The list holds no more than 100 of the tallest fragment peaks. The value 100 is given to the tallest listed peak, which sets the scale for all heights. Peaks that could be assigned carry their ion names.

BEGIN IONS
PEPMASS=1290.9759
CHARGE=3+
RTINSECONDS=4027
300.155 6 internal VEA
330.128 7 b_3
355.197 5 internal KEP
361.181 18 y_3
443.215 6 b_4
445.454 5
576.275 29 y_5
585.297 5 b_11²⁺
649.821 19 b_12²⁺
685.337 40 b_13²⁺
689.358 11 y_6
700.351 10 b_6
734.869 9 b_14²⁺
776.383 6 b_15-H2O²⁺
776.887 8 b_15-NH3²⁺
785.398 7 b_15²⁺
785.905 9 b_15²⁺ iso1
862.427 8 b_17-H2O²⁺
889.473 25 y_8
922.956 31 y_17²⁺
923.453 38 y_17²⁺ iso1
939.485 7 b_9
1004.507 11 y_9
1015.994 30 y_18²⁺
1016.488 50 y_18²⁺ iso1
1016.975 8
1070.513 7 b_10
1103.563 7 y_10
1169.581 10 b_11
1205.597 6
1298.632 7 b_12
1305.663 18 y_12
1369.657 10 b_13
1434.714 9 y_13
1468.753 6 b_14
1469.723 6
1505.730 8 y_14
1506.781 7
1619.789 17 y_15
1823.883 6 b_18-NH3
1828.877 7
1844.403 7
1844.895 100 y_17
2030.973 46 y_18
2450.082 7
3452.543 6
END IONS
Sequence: EEALKEPAAMVEAVTATVWPQNAETTVDSLLSQGER (99%)
Modified residues: none
Elemental formula: C166H268N44O60S
Intensity explained: 92%
Neutral mass: 3869.906 Da
Order taken from the database: E1-A3, K5-E6, P7-A9, A16-V18, P20-Q21, S29-L30, S32-Q33, G34-R36

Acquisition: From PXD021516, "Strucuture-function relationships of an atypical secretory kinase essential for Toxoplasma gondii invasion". Sample origin: Toxoplasma gondii GT1. Digestion: trypsin. For these measurements the instrument was Q Exactive Plus.